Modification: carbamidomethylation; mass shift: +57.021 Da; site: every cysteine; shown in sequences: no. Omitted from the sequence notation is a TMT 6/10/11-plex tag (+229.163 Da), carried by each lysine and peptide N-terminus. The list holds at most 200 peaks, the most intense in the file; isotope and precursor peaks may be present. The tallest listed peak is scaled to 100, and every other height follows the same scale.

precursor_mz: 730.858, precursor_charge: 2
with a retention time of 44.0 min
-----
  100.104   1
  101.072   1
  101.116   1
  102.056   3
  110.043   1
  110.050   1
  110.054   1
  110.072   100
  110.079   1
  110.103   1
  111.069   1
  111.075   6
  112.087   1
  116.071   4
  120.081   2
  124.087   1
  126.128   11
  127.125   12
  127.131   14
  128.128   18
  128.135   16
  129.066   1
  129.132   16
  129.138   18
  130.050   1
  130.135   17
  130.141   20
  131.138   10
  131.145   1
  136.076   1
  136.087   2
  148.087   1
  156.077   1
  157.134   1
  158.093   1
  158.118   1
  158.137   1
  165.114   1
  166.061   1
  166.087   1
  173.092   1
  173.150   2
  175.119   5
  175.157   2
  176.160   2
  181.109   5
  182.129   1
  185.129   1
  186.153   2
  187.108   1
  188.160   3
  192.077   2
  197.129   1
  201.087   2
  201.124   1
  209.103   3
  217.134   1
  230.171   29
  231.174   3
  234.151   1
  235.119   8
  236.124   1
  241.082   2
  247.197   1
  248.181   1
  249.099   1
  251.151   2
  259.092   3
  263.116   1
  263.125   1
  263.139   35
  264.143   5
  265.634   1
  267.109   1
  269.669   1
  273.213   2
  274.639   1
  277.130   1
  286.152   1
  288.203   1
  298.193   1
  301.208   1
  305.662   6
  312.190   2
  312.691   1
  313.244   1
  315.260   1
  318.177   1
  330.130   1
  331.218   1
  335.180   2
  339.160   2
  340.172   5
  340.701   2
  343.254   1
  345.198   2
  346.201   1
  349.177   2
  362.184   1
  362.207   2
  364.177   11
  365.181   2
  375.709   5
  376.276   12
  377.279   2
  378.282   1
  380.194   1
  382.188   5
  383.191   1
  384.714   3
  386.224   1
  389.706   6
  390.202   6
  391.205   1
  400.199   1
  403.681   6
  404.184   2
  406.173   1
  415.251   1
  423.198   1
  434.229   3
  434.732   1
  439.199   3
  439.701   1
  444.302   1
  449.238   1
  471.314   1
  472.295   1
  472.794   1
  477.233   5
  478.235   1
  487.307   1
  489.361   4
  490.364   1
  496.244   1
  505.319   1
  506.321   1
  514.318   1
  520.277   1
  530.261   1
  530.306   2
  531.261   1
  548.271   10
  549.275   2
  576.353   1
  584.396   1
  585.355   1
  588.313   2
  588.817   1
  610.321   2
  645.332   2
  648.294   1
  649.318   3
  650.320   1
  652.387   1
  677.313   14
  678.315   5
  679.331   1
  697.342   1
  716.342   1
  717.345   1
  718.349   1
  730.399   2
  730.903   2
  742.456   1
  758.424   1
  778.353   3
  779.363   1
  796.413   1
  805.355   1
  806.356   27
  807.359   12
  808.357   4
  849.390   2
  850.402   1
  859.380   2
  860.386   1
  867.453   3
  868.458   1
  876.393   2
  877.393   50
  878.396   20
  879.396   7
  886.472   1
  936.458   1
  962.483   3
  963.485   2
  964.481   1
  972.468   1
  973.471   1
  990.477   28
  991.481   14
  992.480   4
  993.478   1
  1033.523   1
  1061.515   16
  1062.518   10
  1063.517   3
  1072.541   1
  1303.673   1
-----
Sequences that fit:
  CSAEEALAHPF 99%
PTMs: only the fixed ones
Elemental formula: C61[13C]4H98N15[15N]O20S
Theoretical neutral mass: 1459.6969 Da
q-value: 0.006
From protein: Phosphorylase b kinase gamma catalytic chain, skeletal muscle/heart isoform (Phkg1, P07934)
Organism: Mus musculus
Termini: one end was not made by the enzyme
Stretches of unproven order: none
Peaks accounted for: 102.056 -> immonium E; 110.072 -> immonium H; 120.081 -> immonium F; 126.128 -> tag reporter; 127.125 -> tag reporter; 127.131 -> tag reporter; 128.128 -> tag reporter; 128.135 -> tag reporter; 129.132 -> tag reporter; 129.138 -> tag reporter; 130.135 -> tag reporter; 130.141 -> tag reporter; 131.138 -> tag reporter; 131.145 -> tag reporter; 157.134 -> int. AL-CO; 166.087 -> y1; 173.092 -> int. AE-CO; 181.109 -> int. AH-CO; 185.129 -> int. AL; 201.087 -> int. AE; 209.103 -> int. AH; 230.171 -> cleaved tag; 231.174 -> cleaved tag 13C; 235.119 -> int. HP; 236.124 -> int. HP 13C; 241.082 -> int. EE-H2O; 259.092 -> int. EE; 263.139 -> y2; 264.143 -> y2 13C; 330.130 -> int. AEE; 362.207 -> a1; 382.188 -> y3-H2O; 383.191 -> y3-H2O 13C; 390.202 -> b1; 391.205 -> b1 13C; 400.199 -> y3; 449.238 -> a2; 477.233 -> b2; 478.235 -> b2 13C; 520.277 -> a3; 530.261 -> b3-H2O; 531.261 -> b3-H2O 13C; 548.271 -> b3; 549.275 -> b3 13C; 649.318 -> a4; 650.320 -> a4 13C; 677.313 -> b4; 678.315 -> b4 13C; 806.356 -> b5; 807.359 -> b5 13C; 808.357 -> b5 13C2; 859.380 -> b6-H2O; 860.386 -> b6-H2O 13C; 877.393 -> b6; 878.396 -> b6 13C; 879.396 -> b6 13C2; 962.483 -> a7; 963.485 -> a7 13C; 964.481 -> a7 13C2; 972.468 -> b7-H2O; 973.471 -> b7-H2O 13C; 990.477 -> b7; 991.481 -> b7 13C; 992.480 -> b7 13C2; 993.478 -> b7 13C3; 1033.523 -> a8; 1061.515 -> b8; 1062.518 -> b8 13C; 1063.517 -> b8 13C2

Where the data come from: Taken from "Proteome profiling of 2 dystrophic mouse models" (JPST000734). Sample from Mus musculus. Sample conditions: strain: C57BL/6 background; material: tibialis anterior muscle; health: mixed: healthy and Duchenne muscular dystrophy models; time: 16 weeks of age; multiplexed genotypes: wild type, mdx, mdx52 (3 mice each); fraction: IEF fraction 45. Protease for the digest: trypsin. Setup: Q Exactive, HCD.